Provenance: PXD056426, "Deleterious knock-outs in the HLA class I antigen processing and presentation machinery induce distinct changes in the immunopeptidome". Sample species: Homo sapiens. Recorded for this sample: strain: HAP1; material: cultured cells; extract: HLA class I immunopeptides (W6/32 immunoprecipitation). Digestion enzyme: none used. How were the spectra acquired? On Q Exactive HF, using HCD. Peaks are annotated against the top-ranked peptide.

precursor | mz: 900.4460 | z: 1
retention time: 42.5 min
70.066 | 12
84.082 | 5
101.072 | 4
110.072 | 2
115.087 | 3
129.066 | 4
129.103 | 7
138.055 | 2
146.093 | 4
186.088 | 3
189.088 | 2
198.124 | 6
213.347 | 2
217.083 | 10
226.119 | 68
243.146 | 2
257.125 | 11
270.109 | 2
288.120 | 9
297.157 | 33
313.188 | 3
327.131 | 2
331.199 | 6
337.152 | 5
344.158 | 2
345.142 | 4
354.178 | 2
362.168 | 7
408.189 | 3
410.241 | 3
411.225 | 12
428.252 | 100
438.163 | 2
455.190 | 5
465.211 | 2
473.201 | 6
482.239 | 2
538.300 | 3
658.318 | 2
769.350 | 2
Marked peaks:
331.199: y3 +QAL
428.252: y4 +P
217.083: b2 +SE
288.120: b3 +A
345.142: b4 +G
473.201: b5 +Q
769.350: b8 +PQA
313.188: y3-18
410.241: y4-18
411.225: y4-17
327.131: b4-18
455.190: b5-18
189.088: a2
129.066: internal AG
186.088: internal GQ
198.124: internal QP-28
226.119: internal QP
257.125: internal AGQ
297.157: internal PQA
354.178: internal QPQ
70.066: Imm-P
101.072: Imm-Q
Match: SEAGQPQAL
Reliability: 0.98
Modifications: none | Formula: C37H61N11O15 | Monoisotopic mass: 899.4349 Da | Precursor error: +4.3 ppm | Matched intensity: 85% | Source protein: Ribosomal RNA processing protein 1 homolog B (RRP1B, Q14684) | Taxon: Homo sapiens | Observed mass: 899.439 Da